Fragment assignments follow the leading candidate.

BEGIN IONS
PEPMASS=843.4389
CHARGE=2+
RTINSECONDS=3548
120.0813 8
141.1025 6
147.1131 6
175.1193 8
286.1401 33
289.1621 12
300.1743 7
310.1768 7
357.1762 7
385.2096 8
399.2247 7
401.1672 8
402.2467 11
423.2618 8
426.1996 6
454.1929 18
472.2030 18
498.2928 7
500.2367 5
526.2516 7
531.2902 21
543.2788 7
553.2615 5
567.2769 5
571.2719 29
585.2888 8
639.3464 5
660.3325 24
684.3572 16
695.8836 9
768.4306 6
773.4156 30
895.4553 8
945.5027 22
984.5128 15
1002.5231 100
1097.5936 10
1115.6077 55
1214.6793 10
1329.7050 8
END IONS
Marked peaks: {"y(1) +R": 175.1193, "y(2) +N": 289.1621, "y(3) +L": 402.2467, "y(4) +E": 531.2902, "y(5) +E": 660.3325, "y(6) +L": 773.4156, "y(8) +TA": 945.5027, "y(9) +G": 1002.5231, "y(10) +L": 1115.6077, "y(11) +V": 1214.6793, "y(12) +D": 1329.7050, "b(3) +ADV": 286.1401, "b(4) +A": 357.1762, "b(5) +D": 472.2030, "b(6) +V": 571.2719, "b(7) +L": 684.3572, "y(9)-H2O": 984.5128, "y(10)-H2O": 1097.5936, "b(5)-H2O": 454.1929, "b(6)-H2O": 553.2615, "b(10)-H2O": 895.4553, "a(6)": 543.2788, "int VADV": 385.2096, "int ADVL": 399.2247, "int DVAD": 401.1672}
Peptide: ADVADVLGTALEELNR
Assignment confidence: 0.99
Other contenders: none
Molecular formula: C71H120N20O27 | Precursor error: +0.0 ppm | Source protein: Chondroitin sulfate synthase 2 (CHPF, Q8IZ52) | Position in protein: 420-435 | Organism: Homo sapiens | Observed mass: 1684.863 Da | Order taken from the database: A1-V3, T9-A10

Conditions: Organism: Homo sapiens. Proteolytic enzyme: trypsin. Tandem mass spectra were obtained by HCD.